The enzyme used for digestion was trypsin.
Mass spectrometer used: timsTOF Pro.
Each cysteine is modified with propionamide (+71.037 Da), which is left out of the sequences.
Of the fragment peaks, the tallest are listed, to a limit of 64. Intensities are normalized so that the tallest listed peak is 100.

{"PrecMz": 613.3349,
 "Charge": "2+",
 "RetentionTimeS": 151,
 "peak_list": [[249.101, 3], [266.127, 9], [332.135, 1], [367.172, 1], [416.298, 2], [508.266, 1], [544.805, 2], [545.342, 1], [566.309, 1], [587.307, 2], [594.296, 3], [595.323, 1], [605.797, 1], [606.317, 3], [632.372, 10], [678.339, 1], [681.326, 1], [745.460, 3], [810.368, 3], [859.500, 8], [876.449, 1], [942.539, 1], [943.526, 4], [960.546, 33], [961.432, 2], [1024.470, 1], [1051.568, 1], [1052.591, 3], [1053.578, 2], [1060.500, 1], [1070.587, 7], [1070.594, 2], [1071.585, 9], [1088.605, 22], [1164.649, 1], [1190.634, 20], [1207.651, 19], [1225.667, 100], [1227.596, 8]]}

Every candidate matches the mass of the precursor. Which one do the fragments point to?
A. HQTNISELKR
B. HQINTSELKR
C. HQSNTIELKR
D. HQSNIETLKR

A: HQTNISELKR. The number of matched b and y ions is 14 for A, 11 for B, 9 for C and 7 for D.

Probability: 99%
Fragment assignments: y3 at 416.298, y4 at 545.342, y5 at 632.372, y6 at 745.460, y7 at 859.500, y8 at 960.546, y9 at 1088.605, y9++ at 544.805, b2 at 266.127, b3 at 367.172, b5 at 594.296, b6 at 681.326, b7 at 810.368, b9 at 1051.568, y8-H2O at 942.539, y8-NH3 at 943.526, y9-H2O at 1070.594, y9-NH3 at 1071.585, b2-NH3 at 249.101, precursor at 1225.667